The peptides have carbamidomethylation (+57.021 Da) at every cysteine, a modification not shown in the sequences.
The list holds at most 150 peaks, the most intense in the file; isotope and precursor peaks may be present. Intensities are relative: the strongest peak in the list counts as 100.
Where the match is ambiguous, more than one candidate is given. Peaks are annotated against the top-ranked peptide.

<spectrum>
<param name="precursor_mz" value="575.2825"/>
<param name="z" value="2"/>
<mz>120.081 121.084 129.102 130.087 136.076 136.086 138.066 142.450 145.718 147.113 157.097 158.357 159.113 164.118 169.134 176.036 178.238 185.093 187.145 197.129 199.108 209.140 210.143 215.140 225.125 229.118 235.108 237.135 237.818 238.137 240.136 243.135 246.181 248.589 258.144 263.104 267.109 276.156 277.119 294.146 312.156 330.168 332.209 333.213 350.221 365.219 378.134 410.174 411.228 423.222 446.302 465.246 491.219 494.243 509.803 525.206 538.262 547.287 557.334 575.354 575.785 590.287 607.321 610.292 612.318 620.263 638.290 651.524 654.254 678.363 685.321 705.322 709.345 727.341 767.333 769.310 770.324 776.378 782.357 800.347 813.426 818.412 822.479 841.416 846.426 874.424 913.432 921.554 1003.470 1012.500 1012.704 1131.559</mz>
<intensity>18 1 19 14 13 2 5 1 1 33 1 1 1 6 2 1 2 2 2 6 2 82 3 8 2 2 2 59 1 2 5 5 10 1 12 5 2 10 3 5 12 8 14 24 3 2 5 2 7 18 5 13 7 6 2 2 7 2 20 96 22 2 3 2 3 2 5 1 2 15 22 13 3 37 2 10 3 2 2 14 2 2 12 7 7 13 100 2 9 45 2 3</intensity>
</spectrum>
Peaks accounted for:
| m/z | ion |
|---|---|
| 913.43 | y7 |
| 209.14 | a2 |
| 237.14 | b2 |
| 1012.50 | y8 |
| 727.34 | b6 |
| 147.11 | y1 |
| 685.32 | y5 |
| 129.10 | y1-H2O |
| 423.22 | y3 |
| 120.08 | F immonium |
| 332.21 | b3-H2O |
| 130.09 | y1-NH3 |
| 800.35 | y6 |
| 465.25 | b4 |
| 258.14 | y2-H2O |
| 276.16 | y2 |
| 263.10 | DF internal |
| 277.12 | FE internal |
| 350.22 | b3 |
| 612.32 | b5 |
| 210.14 | a2 M+1 |
| 238.14 | b2 M+1 |
| 410.17 | FDF internal |
| 229.12 | LD internal |
| 235.11 | DF-CO internal |
| 121.08 | F immonium M+1 |
Best candidate: HVLDFDFEK
Chance of being right: 99%
Elemental formula: C54H76N12O16 | Theoretical neutral mass: 1148.5502 Da | Mass error: +0.2 ppm | Explained intensity: 55% | Cleavages seen: 8 of 8 | Precursor neutral mass: 1148.550 Da

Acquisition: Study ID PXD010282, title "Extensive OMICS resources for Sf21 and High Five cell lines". Organisms in this study: Spodoptera frugiperda and Trichoplusia ni. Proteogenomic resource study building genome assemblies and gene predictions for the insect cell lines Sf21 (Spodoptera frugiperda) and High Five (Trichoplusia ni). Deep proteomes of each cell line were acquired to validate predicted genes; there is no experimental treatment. Enzyme: trypsin. Processing: isotope clusters collapsed and converted to charge 1; other peaks left as measured.